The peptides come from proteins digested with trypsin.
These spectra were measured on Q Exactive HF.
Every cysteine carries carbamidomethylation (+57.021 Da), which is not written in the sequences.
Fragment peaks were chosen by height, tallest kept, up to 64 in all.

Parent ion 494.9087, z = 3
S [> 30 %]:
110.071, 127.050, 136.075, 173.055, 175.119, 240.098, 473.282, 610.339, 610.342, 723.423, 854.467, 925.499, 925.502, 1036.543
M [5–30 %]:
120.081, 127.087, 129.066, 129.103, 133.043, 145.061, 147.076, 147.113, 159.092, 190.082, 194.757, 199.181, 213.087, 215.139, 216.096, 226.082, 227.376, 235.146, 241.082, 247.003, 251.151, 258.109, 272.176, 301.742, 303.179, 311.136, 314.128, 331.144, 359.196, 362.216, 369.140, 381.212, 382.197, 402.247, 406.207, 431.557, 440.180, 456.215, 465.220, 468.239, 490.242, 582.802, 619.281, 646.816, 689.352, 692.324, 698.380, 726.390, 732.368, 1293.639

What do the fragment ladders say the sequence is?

The precursor sits at m/z 494.9087 with charge 3+, so the neutral mass is 1481.704 Da.

y series, C-terminal end first, starting from the mass of water plus a proton (19.018):
y1 175.119: +156.101 = R
y2 303.179: +128.060 = Q
y3 402.247: +99.068 = V
y4 473.282: +71.035 = A
y5 610.342: +137.060 = H
y6 723.423: +113.081 = L/I
y7 854.467: +131.044 = M
y8 925.502: +71.035 = A
Subtract the last y ion from the whole peptide (MH+): 557.21 = residues not identified by this step

These singly charged ions give only part of the sequence: [557.21]AMLHAVQR. Read L as L or I.

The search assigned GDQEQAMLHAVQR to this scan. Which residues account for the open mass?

557.21 = GDQEQ (calculated 557.208)
Its calculated mass is 1481.705 Da, and the precursor gives 1481.704.

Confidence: 0.99
Peak annotations: imm. H = 110.07 | a2 = 145.06 | b2 = 173.06 | y1 = 175.12 | int(QE-H2O) = 240.10 | int(LH) = 251.15 | int(QE) = 258.11 | y2 = 303.18 | int(QAM) = 331.14 | y6++ = 362.22 | y3 = 402.25 | y4 = 473.28 | y10-H2O++ = 582.80 | y5 = 610.34 | y6 = 723.42 | y7 = 854.47 | y8 = 925.50 | y9-NH3 = 1036.54 | y11-NH3 = 1293.64